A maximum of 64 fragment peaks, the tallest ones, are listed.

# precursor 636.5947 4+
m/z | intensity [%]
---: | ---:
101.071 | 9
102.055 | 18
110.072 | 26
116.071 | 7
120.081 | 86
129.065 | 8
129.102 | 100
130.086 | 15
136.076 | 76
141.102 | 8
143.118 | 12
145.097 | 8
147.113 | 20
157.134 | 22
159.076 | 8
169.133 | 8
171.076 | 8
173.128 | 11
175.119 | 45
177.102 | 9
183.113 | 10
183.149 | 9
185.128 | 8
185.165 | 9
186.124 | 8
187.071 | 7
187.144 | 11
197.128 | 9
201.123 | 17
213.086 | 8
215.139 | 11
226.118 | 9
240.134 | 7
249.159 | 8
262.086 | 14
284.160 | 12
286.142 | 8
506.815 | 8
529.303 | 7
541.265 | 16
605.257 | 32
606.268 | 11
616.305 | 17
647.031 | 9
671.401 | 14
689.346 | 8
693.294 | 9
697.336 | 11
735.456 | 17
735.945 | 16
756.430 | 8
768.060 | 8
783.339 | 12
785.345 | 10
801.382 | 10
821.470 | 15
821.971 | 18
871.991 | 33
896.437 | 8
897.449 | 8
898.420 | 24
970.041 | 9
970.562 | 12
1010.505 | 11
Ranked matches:
- KDM(ox)VDPVTGDKLTDRDIIVLQR	strong
Modifications: oxidation on M3
Calculated monoisotopic mass: 2542.3425 Da
Precursor error: +2.8 ppm
Protein match: Nitric oxide synthase-interacting protein (NOSIP, Q9Y314)
Position in protein: 257-278
Neutral mass: 2542.350 Da
Peaks accounted for: 175.119: y1 | 871.991: y15^2+ | 605.257: b5 | 821.971: y14^2+ isotope | 735.456: y12^2+ | 541.265: b5-CH4SO | 821.470: y14^2+ | 671.401: y11^2+ | 801.382: b7 | 226.118: b2-H2O | 970.041: y17^2+ | 101.071: immonium Q | 647.031: y17^3+ | 506.815: y8^2+

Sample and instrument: Species sampled: Homo sapiens. Sample details: strain: HUVEC (primary human umbilical vein endothelial cells); material: endothelial cells; treatment: interleukin 1-beta; extract: nuclear protein fraction; method: label-free DDA, Q Exactive. The peptides come from proteins digested with trypsin. Fragmentation was carried out by HCD.